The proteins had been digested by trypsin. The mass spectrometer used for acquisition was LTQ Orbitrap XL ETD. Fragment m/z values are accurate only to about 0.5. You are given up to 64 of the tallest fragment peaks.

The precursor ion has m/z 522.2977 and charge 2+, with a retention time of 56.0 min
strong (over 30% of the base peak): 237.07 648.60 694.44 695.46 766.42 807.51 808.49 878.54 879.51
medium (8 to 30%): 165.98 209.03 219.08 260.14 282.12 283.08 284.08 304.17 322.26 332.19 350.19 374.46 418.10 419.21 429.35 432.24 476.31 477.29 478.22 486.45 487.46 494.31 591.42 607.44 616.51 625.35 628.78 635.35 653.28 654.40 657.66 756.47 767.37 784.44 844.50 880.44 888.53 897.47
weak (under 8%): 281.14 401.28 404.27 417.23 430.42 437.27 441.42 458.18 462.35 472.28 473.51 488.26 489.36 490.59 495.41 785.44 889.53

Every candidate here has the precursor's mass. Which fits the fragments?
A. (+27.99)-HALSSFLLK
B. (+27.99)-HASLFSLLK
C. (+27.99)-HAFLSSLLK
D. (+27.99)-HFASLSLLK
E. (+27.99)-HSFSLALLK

The answer is A. Ion types: b and y; matched: 14 for A, 12 for B, 8 for C, 5 for D and 7 for E.

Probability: 85%
Peak identities: b_1 at 165.98, a_2 at 209.03, b_2-18 at 219.08, b_2 at 237.07, y_2 at 260.14, y_5^2+ at 304.17, a_3 at 322.26, b_3-18 at 332.19, b_3 at 350.19, y_7^2+ at 404.27, b_4 at 437.27, y_5 at 607.44, b_6-18 at 653.28, b_6-18 isotope at 654.40, y_6 at 694.44, y_6 isotope at 695.46, b_7-18 at 766.42, b_7-18 isotope at 767.37, b_7 at 784.44, b_7 isotope at 785.44, y_7 at 807.51, y_7 isotope at 808.49, y_8 at 878.54, b_8 at 897.47